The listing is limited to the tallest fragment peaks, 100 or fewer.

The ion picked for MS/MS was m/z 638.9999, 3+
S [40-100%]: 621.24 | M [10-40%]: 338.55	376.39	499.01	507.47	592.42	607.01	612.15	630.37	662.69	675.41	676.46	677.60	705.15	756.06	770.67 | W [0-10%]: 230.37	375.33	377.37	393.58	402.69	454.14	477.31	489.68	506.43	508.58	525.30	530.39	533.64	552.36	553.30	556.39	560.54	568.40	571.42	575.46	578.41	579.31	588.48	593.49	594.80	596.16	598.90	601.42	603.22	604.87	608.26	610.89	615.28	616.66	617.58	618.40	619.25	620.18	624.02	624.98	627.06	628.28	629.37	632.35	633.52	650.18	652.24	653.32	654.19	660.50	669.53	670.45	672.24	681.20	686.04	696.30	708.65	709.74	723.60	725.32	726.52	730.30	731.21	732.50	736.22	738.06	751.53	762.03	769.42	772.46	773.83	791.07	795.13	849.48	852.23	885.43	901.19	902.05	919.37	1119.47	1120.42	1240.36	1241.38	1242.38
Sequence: K(tmt)SFPC(cam)FDEPAMK(tmt) - 60%; or (tmt)-KSFPC(cam)FDEPAMK(tmt) - 35%
Protein: Aminopeptidase N (Anpep, P97449); Protein positions: 219-230; Observed mass: 1913.978 Da
Peak annotations, taking the likeliest candidate: 621.24 [b8^2] | 675.41 [y4] | 338.55 [y4^2] | 662.69 [y9^2] | 376.39 [y1] | 770.67 [b11^2 or y11-H2O^2] | 507.47 [y2] | 592.42 [b3] | 499.01 [b6^2] | 676.46 [y4+i] | 705.15 [b10^2] | 578.41 [y3] | 377.37 [y1+i] | 593.49 [b3+i] | 919.37 [y6] | 508.58 [y2+i] | 849.48 [b5] | 579.31 [y3+i]

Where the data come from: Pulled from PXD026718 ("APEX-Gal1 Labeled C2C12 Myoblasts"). organism=Mus musculus. The proteins had been digested by trypsin. Instrument: Orbitrap Fusion (fragmentation by CID). Fragment masses are of low resolution, good to about 0.5 m/z.